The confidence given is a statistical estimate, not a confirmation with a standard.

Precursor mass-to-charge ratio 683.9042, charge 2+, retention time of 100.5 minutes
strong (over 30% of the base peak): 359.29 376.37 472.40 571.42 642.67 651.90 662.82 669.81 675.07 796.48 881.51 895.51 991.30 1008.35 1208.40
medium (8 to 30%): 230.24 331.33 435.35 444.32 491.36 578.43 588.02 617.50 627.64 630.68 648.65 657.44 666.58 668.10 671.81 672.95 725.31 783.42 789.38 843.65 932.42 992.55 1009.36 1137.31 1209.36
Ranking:
1) [TMT6plex]-EIVAFSDK[TMT6plex]: confident
PTMs: a TMT 6/10/11-plex tag on the N-terminus and a TMT 6/10/11-plex tag on K8
Elemental formula: C57[13C]8H105N11[15N]2O18
Matched intensity: 46%
Backbone bonds with an ion: 7 of 7
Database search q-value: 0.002
Peptide ends: one end was not made by the enzyme
Order not shown by the fragments: none
Assignments:
ion	m/z
y_1	376.37
y_2	491.36
y_3	578.43
y_4	725.31
y_5	796.48
y_6	895.51
y_7	1008.35
b_1	359.29
b_2	472.40
b_3	571.42
b_4	642.67
b_5	789.38
a_1	331.33
a_2	444.32
precursor-H2O^2+	675.07
y_7 13C	1009.36

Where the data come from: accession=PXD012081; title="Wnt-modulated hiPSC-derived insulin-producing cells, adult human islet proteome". The biological source of the sample is Homo sapiens. Sample details: run type: fraction series; material: hiPSC-derived pancreatic endocrine cells and adult pancreatic islets (mixed in TMT pool); extract: basic pH reversed-phase peptide fraction. Enzyme: trypsin. MS2 spectra: CID, acquired on Orbitrap Fusion. Fragment masses are of low resolution, good to about 0.5 m/z.